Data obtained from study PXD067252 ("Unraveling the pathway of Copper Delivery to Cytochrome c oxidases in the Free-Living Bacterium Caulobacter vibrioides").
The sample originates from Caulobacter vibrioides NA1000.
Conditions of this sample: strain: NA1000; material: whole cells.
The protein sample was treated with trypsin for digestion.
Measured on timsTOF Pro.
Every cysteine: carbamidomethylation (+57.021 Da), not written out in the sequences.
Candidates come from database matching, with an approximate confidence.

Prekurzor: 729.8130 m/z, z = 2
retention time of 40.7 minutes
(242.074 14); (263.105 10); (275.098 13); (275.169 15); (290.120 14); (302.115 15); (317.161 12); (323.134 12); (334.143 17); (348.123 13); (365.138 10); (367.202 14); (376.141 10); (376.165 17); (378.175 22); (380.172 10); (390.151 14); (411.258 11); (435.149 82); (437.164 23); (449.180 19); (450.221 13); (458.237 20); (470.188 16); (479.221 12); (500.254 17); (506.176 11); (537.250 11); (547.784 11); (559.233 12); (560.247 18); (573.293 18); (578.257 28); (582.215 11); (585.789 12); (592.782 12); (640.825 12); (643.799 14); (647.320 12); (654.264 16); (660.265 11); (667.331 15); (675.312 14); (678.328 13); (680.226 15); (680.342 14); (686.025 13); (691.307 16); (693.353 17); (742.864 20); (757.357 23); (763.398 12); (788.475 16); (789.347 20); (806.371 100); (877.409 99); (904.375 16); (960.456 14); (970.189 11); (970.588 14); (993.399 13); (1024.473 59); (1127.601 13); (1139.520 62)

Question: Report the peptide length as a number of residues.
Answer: 13 residues.

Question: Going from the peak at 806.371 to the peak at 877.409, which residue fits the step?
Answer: Subtraction gives 71.038, which matches the residue mass of alanine (A) (71.037).

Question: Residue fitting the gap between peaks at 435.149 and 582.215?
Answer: The match is phenylalanine (F): gap 147.066, residue mass 147.068.

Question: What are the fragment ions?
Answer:
806.371,y7
877.409,y8
435.149,b4
1139.520,y10
1024.473,y9
578.257,y5
378.175,y3
789.347,y7-NH3
560.247,y5-H2O
302.115,b3-H2O
643.799,y11 2+
582.215,b5

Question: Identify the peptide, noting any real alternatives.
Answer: DGFDFADLEACAK
Reliability: 99%

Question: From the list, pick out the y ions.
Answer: y3, y5, y7, y8, y9, y10 and y11.

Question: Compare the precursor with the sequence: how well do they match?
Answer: The calculated m/z equals 729.8139; accordingly, the error equals -1.3 ppm.

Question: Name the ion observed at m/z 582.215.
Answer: m/z 582.215 = b5; the first 5 residues (DGFDF), charge 1+.